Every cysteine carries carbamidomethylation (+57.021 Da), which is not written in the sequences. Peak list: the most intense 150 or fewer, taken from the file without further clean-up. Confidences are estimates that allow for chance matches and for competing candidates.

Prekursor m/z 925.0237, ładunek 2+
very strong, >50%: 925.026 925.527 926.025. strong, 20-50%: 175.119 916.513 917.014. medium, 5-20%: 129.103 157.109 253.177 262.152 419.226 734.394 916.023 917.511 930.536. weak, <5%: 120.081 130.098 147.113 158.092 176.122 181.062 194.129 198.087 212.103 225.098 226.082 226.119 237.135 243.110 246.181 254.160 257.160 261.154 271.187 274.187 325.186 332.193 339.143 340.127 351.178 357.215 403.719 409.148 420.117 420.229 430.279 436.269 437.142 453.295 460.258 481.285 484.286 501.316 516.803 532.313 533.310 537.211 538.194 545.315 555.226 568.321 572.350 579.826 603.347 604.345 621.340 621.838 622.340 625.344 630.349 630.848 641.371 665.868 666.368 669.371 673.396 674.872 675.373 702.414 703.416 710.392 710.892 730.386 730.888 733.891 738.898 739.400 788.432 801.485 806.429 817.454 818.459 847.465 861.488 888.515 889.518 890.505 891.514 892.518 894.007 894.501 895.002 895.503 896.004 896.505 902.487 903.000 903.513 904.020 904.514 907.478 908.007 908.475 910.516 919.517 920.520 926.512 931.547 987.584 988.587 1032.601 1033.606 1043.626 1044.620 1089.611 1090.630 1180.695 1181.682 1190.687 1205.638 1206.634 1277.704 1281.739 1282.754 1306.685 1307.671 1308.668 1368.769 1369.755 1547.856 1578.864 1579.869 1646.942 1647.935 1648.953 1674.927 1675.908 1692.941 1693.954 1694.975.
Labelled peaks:
  175.119 y1
  274.187 y2
  430.279 y4
  501.316 y5
  572.350 y6
  673.396 y7
  817.454 y9
  930.536 y10
  1043.626 y11
  1180.695 y12
  1281.739 y13
  641.371 y13^2+
  1368.769 y14
  1692.941 y17
  254.160 b2
  481.285 b4
  568.321 b5
  669.371 b6
  806.429 b7
  919.517 b8
  1032.601 b9
  516.803 b9^2+
  1089.611 b10
  545.315 b10^2+
  1277.704 b12
  674.872 b13^2+
  710.392 b14^2+
  738.898 b15^2+
  788.432 b16^2+
  1674.927 b17
  157.109 y1-18
  158.092 y1-17
  257.160 y2-17
  484.286 y5-17
  1578.864 y16-17
  1675.908 y17-17
  237.135 b2-17
  351.178 b3-17
  902.487 b8-17
  579.826 b11-18^2+
  630.349 b12-18^2+
  665.868 b13-18^2+
  730.386 b15-17^2+
  453.295 a4
  891.514 a8
  1646.942 a17
  916.023 precursor-18^2+
  916.513 precursor-17^2+
  925.026 precursor^2+
  212.103 internal-PN
  325.186 internal-PNI
  176.122 y1 13C
  630.848 b12-18^2+ 13C
  666.368 b13-18^2+ 13C
  675.373 b13^2+ 13C
  710.892 b14^2+ 13C
  730.888 b15-17^2+ 13C
  739.400 b15^2+ 13C
  818.459 y9 13C
  917.014 precursor-17^2+ 13C
  917.511 precursor-17^2+ 13C2
  920.520 b8 13C
  925.527 precursor^2+ 13C
  926.025 precursor^2+ 13C2
  931.547 y10 13C
  1033.606 b9 13C
  1579.869 y16-17 13C
  1647.935 a17 13C
  1693.954 y17 13C
Proposed sequence: RPNISTHLLGSTAAGVVR 0.99
Precursor mass error: -0.1 ppm
Matched intensity: 72%
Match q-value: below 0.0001
Source protein: Universal stress protein (uspG2, B4EX86)
Protein positions: 115-132
Taxon: Proteus mirabilis
Order taken from the database: N3-I4

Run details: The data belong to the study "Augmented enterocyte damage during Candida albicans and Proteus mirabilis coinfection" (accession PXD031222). Species in the dataset: Candida albicans and Proteus mirabilis HI4320. Conditions of this sample: strain: HI4320; medium: KBM cell culture medium; treatment: none (unconditioned medium); time: 5 h. Protease: trypsin. Note that the instrument was Q Exactive HF.